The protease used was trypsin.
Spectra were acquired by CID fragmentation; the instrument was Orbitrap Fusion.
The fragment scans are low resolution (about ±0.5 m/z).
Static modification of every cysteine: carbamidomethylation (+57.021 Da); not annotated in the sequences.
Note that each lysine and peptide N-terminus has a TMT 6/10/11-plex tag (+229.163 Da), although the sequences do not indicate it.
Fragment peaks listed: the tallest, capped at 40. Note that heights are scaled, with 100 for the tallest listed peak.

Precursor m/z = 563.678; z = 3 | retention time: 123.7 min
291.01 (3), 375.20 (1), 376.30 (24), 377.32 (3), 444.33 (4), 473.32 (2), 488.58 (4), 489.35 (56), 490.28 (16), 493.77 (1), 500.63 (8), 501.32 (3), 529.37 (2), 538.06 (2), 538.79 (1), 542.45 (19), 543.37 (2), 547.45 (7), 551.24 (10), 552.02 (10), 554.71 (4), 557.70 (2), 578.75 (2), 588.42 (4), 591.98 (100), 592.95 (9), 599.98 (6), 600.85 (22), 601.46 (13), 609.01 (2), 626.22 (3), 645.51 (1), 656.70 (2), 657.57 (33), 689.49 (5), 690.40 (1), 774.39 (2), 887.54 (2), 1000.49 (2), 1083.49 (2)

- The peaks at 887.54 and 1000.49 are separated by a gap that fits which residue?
  Gap: 112.95 | Match: leucine or isoleucine (L/I) | Residue mass: 113.08

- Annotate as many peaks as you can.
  [(376.30, "y1 +K"), (489.35, "y2 +I"), (588.42, "y3 +V"), (689.49, "y4 +T"), (774.39, "b5"), (887.54, "b6 +L"), (444.33, "b6^2"), (1000.49, "b7 +I"), (551.24, "b8^2 +T"), (600.85, "b9^2 +V"), (657.57, "b10^2 +I"), (542.45, "b8-H2O^2"), (591.98, "b9-H2O^2"), (377.32, "y1 13C"), (490.28, "y2 13C"), (690.40, "y4 13C")]

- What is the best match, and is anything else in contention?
  TEGQELITVIK
Probability: 0.99

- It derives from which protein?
  Interferon gamma receptor 1 (IFNGR1, P15260), residues 440 to 450.

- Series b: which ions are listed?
  b5, b6, b7, b8, b9 and b10.

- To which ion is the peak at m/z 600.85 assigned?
  That peak, m/z 600.85, is b9^2: the first 9 residues (TEGQELITV), charge 2+.

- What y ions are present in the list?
  y1, y2, y3 and y4.